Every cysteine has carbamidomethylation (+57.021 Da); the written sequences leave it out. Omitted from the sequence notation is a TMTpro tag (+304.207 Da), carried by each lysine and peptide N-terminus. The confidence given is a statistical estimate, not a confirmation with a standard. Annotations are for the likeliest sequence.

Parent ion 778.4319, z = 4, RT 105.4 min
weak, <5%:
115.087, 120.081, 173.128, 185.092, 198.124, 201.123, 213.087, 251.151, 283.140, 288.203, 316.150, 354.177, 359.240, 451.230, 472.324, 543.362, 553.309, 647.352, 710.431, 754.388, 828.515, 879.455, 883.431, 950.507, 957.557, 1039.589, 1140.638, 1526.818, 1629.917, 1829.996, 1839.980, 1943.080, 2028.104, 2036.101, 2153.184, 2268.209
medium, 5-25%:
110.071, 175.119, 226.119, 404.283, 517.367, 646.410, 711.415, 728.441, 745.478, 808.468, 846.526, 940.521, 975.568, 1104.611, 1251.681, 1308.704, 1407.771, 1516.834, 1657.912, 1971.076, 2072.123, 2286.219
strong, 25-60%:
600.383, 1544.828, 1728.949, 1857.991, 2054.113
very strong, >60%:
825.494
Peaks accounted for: 175.119 = y1 | 288.203 = y2 | 359.240 = y3 | 472.324 = y4 | 543.362 = y5 | 600.383 = y6 | 728.441 = y7 | 825.494 = y8 | 940.521 = y9 | 1039.589 = y10 | 1140.638 = y11 | 404.283 = b1 | 517.367 = b2 | 646.410 = b3 | 745.478 = b4 | 846.526 = b5 | 975.568 = b6 | 1104.611 = b7 | 1251.681 = b8 | 1308.704 = b9 | 1407.771 = b10 | 1544.828 = b11 | 1657.912 = b12 | 1728.949 = b13 | 1857.991 = b14 | 1971.076 = b15 | 2072.123 = b16 | 2286.219 = b18 | 711.415 = y7-NH3 | 808.468 = y8-NH3 | 828.515 = b5-H2O | 957.557 = b6-H2O | 1526.818 = b11-H2O | 1839.980 = b14-H2O | 2054.113 = b16-H2O | 2153.184 = b17-H2O | 2268.209 = b18-H2O | 1516.834 = a11 | 1629.917 = a12 | 1829.996 = a14 | 1943.080 = a15 | 173.128 = internal-VT-CO | 185.092 = internal-DP-CO | 198.124 = internal-PQ-CO | 201.123 = internal-VT | 213.087 = internal-DP | 226.119 = internal-PQ | 251.151 = internal-HL | 283.140 = internal-PQG | 316.150 = internal-TVD | 354.177 = internal-PQGA | 451.230 = internal-HLAE | 110.071 = imm(H) | 120.081 = imm(F)
Putative peptide: VLEVTEEFGVHLAELTVDPQGALAIR
Probability correct: 99%
Modifications: only the fixed ones | Chemical formula: C134[13C]7H229N33[15N]2O43 | Theoretical neutral mass: 3109.6984 Da | Matched intensity: 96% | From protein: Importin 9 (Ipo9, D4A857) | Residues: 49-74 | Precursor neutral mass: 3109.698 Da | Stretches of unproven order: none

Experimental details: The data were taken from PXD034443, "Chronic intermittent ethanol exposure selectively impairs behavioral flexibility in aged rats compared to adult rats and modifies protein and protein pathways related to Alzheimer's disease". Source species: Rattus norvegicus. Conditions of this sample: material: hippocampus; time: aged (70 weeks old at start); tmt mix: ethanol gavage and water gavage rats; fraction: 3. The peptides result from digestion with trypsin. The spectra were recorded on Q Exactive HF.